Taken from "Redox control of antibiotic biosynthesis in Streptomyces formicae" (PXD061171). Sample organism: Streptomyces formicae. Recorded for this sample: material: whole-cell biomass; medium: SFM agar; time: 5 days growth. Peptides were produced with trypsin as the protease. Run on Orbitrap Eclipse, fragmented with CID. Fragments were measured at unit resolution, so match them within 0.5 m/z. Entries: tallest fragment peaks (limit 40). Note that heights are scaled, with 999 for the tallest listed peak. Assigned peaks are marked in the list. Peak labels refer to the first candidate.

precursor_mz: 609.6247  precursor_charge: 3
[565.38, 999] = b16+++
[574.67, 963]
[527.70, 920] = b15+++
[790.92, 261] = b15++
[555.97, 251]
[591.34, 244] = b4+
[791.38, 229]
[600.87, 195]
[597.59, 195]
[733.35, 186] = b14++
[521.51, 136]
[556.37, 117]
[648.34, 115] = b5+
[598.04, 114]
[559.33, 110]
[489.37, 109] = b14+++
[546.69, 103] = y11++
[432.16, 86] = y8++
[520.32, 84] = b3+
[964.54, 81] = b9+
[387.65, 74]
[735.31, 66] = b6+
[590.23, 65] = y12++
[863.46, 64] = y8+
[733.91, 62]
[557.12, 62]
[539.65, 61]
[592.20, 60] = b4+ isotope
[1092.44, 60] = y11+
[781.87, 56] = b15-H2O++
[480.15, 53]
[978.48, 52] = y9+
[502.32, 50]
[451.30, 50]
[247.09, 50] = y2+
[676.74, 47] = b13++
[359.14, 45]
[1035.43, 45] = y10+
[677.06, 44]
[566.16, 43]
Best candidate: (tmtpro)-TGGAGSGGDGGHHLDLD
Estimated confidence: 99%
Modifications: a TMTpro tag on the N-terminus; Chemical formula: C68[13C]7H116N22[15N]2O29; Calculated monoisotopic mass: 1825.8516 Da; Share of listed intensity explained: 57%; Bond coverage: 11 of 16; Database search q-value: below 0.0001; Protein match: Transcriptional regulator, TetR family (KY5_2473, A0A291Q6Y8); Position in protein: 191-207; Organism: Streptomyces formicae; Neutral mass: 1825.852 Da; Stretches of unproven order: T1-G3, G10-H13